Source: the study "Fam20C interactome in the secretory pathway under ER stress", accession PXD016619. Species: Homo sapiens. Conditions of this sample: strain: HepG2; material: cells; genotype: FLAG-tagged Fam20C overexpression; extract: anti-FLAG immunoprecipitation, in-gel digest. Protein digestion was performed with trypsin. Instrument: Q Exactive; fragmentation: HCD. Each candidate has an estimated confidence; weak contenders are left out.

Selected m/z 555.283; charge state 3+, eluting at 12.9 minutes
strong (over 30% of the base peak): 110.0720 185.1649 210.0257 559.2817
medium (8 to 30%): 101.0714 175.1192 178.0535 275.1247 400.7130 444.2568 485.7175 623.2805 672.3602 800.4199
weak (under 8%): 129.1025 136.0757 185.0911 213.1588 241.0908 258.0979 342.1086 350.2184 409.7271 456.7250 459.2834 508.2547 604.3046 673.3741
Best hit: VLHHQGQQLDSVM[+15.9949]R (very strong)
Modified residues: oxidation on M13
Monoisotopic mass: 1662.8260 Da
Explained intensity: 62%
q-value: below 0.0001
Protein: Synaptosomal-associated protein 47 (SNAP47, Q5SQN1)
Protein positions: 184-197
Species: Homo sapiens
Residues the ladder does not order: V1-L2, H4-G6, Q8-L9, S11-M13
Assigned peaks: 101.0714 -> imm Q, 110.0720 -> imm H, 175.1192 -> y1, 185.1649 -> a2, 213.1588 -> b2, 275.1247 -> internal-HH, 350.2184 -> b3, 400.7130 -> b7++, 444.2568 -> y4-CH4SO, 508.2547 -> y4, 559.2817 -> y5-CH4SO, 623.2805 -> y5, 672.3602 -> b6, 800.4199 -> b7